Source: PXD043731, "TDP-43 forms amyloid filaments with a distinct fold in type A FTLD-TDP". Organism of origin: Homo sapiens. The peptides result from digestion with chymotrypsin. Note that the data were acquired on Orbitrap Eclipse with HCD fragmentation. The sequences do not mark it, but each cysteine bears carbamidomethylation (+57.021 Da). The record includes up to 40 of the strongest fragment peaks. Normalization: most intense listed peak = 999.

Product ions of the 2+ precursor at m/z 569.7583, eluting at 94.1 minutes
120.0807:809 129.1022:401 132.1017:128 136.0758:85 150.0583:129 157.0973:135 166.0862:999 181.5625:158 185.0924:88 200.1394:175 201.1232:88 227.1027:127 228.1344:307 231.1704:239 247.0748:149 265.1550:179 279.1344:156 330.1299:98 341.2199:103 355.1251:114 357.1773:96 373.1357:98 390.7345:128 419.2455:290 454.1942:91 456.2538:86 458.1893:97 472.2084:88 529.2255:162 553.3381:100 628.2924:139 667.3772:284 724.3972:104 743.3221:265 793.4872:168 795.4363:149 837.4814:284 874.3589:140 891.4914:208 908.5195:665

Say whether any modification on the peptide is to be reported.
None.

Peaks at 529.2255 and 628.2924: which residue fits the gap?
Between the peaks lies a gap of 99.0669, matching valine (V), for which the residue mass is 99.0684.

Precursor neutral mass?
1137.502 Da, found by subtracting 1.00728 from the m/z and multiplying the difference by 2.

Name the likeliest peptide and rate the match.
GVEQDVDMVF (confident)

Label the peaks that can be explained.
120.08 -> imm(F) | 129.10 -> a2 | 157.10 -> b2 | 166.09 -> y1 | 265.16 -> y2 | 330.13 -> internal-DVD | 355.13 -> internal-EQD-H2O | 357.18 -> internal-VEQ | 373.14 -> internal-EQD | 458.19 -> internal-QDVD | 529.23 -> b5 | 628.29 -> b6 | 743.32 -> b7 | 874.36 -> b8

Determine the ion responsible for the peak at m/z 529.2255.
Assignment for m/z 529.2255: b5, i.e. the first 5 residues (GVEQD), charge 1+.